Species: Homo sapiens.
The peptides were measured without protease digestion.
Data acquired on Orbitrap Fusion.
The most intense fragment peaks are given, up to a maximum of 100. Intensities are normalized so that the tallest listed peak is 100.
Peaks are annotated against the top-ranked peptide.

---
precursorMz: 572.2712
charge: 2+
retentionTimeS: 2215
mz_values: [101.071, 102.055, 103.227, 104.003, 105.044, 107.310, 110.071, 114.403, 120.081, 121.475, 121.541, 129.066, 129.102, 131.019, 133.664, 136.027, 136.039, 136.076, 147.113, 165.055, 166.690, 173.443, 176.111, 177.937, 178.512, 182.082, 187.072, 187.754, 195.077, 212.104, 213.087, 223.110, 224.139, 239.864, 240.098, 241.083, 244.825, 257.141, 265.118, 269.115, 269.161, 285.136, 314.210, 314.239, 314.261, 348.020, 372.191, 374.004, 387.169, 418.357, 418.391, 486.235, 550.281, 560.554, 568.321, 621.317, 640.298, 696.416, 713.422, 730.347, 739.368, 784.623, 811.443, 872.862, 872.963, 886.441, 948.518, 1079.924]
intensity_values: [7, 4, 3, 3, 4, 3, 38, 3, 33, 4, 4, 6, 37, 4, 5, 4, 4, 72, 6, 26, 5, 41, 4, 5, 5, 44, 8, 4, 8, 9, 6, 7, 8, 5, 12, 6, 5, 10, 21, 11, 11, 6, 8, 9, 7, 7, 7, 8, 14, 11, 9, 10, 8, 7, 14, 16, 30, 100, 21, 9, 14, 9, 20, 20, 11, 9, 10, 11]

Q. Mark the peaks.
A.
y1 +Y	182.082
y2 +S	269.115
y6	640.298
y7 +V	739.368
y8 +F	886.441
b2-18	240.098
b2-17	241.083
b3-18	387.169
b4-18	486.235
b6-17	730.347
a1	101.071
internal KDAG	372.191
immonium E	102.055
immonium F	120.081
immonium Y	136.076

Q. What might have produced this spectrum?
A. QEFVKDAGSY
Chance of being right: 0.99